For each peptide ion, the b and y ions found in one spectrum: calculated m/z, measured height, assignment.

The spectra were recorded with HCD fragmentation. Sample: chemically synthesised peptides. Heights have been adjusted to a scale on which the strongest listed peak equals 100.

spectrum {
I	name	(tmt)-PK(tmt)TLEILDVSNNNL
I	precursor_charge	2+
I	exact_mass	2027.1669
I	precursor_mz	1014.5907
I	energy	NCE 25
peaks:
- 360.188: 9 <y3>
- 474.231: 10 <y4>
- 561.263: 12 <y5>
- 627.415: 15 <b7^2>
- 660.331: 10 <y6>
- 684.929: 89 <b8^2>
- 734.463: 63 <b9^2>
- 777.979: 27 <b10^2>
- 835.000: 28 <b11^2>
- 892.022: 67 <b12^2>
- 898.613: 6 <b4>
- 949.043: 100 <b13^2>
- 1027.655: 18 <b5>
- 1140.739: 22 <b6>
- 1253.823: 20 <b7>
- 1368.850: 25 <b8>
- 1467.919: 30 <b9>
- 1554.951: 11 <b10>
}

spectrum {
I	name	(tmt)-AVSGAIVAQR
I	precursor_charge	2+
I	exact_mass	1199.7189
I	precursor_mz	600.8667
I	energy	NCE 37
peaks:
- 175.119: 68 <y1>
- 301.207: 64 <b1>
- 303.178: 7 <y2>
- 374.215: 7 <y3>
- 400.276: 32 <b2>
- 473.283: 7 <y4>
- 487.308: 14 <b3>
- 544.329: 18 <b4>
- 586.367: 7 <y5>
- 615.366: 93 <b5>
- 657.404: 4 <y6>
- 714.426: 18 <y7>
- 728.450: 100 <b6>
- 801.458: 50 <y8>
- 827.519: 43 <b7>
- 898.556: 25 <b8>
- 900.526: 46 <y9>
- 1026.615: 14 <b9>
}

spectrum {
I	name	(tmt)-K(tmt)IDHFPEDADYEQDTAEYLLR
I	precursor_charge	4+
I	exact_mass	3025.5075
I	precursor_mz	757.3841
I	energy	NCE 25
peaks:
- 175.119: 13 <y1>
- 288.203: 9 <y2>
- 401.287: 10 <y3>
- 408.273: 5 <b3^2>
- 433.243: 2 <y7^2>
- 442.592: 2 <b7^3>
- 476.803: 6 <b4^2>
- 480.934: 8 <b8^3>
- 504.613: 4 <b9^3>
- 542.956: 61 <b10^3>
- 550.337: 22 <b5^2>
- 554.785: 4 <y9^2>
- 564.350: 22 <y4>
- 597.310: 18 <b11^3>
- 640.324: 42 <b12^3>
- 663.385: 5 <b7^2>
- 683.011: 17 <b13^3>
- 693.393: 28 <y5>
- 700.838: 2 <y11^2>
- 720.898: 15 <b8^2>
- 721.353: 29 <b14^3>
- 755.035: 14 <b15^3>
- 756.417: 16 <b9^2>
- 764.430: 29 <y6>
- 778.715: 2 <b16^3>
- 813.930: 100 <b10^2>
- 821.729: 7 <b17^3>
- 865.478: 28 <y7>
- 895.462: 35 <b11^2>
- 959.983: 46 <b12^2>
- 980.505: 39 <y8>
- 1024.012: 8 <b13^2>
- 1081.526: 7 <b14^2>
- 1099.666: 2 <b5>
- 1108.563: 25 <y9>
- 1220.551: 3 <y20^2>
- 1232.089: 2 <b17^2>
- 1237.606: 7 <y10>
- 1400.669: 2 <y11>
}

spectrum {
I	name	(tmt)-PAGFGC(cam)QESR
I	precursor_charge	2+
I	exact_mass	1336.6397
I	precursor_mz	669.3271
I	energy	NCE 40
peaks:
- 175.119: 76 <y1>
- 262.151: 100 <y2>
- 327.223: 5 <b1>
- 391.194: 9 <y3>
- 398.260: 36 <b2>
- 455.282: 52 <b3>
- 519.252: 11 <y4>
- 602.350: 40 <b4>
- 659.371: 44 <b5>
- 736.304: 13 <y6>
- 819.402: 23 <b6>
- 883.373: 8 <y7>
- 940.394: 21 <y8>
- 947.461: 16 <b7>
- 1011.431: 18 <y9>
- 1076.503: 7 <b8>
}